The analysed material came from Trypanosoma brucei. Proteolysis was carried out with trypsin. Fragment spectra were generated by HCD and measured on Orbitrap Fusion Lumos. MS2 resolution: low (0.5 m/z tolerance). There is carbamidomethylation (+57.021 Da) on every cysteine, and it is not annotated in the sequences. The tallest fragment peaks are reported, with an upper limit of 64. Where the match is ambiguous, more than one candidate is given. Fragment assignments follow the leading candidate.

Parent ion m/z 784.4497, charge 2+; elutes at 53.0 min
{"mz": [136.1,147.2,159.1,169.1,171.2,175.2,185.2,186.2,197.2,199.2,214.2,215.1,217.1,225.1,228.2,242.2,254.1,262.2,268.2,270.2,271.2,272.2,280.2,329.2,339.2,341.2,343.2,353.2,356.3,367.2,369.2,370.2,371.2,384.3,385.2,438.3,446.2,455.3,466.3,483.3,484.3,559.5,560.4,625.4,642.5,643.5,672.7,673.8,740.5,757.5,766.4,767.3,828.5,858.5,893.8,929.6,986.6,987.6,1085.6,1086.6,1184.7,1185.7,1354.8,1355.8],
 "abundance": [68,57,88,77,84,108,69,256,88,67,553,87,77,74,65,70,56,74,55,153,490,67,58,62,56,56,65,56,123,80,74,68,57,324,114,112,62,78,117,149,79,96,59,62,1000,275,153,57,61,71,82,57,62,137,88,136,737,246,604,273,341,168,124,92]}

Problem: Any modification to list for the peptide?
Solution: Negative.

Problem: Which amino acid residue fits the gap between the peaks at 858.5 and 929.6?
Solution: Delta = 71.1; match: alanine (A) (residue mass 71.0).

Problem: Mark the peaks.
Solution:
| m/z | ion |
|---|---|
| 175.2 | y1 +R |
| 262.2 | y2 +S |
| 446.2 | y4 +AL |
| 642.5 | y6 +PV |
| 757.5 | y7 +D |
| 858.5 | y8 +T |
| 929.6 | y9 +A |
| 986.6 | y10 +G |
| 1085.6 | y11 +V |
| 1184.7 | y12 +V |
| 1354.8 | y14 +GL |
| 214.2 | b2 +NV |
| 271.2 | b3 +G |
| 384.3 | b4 +L |
| 483.3 | b5 +V |
| 625.4 | y6-NH3 |
| 740.5 | y7-NH3 |
| 197.2 | b2-NH3 |
| 254.1 | b3-NH3 |
| 367.2 | b4-NH3 |
| 466.3 | b5-NH3 |
| 186.2 | a2 |
| 356.3 | a4 |
| 455.3 | a5 |
| 385.2 | b4 isotope |
| 643.5 | y6 isotope |
| 987.6 | y10 isotope |
| 1086.6 | y11 isotope |
| 1185.7 | y12 isotope |
| 1355.8 | y14 isotope |

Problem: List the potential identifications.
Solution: NVGLVVGATDPVALSR (99%)

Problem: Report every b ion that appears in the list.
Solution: b2, b3, b4 and b5.

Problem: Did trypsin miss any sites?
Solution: No missed cleavages.

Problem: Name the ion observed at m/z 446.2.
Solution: The ion at m/z 446.2 is y4, corresponding to the last 4 residues (ALSR), charge 1+.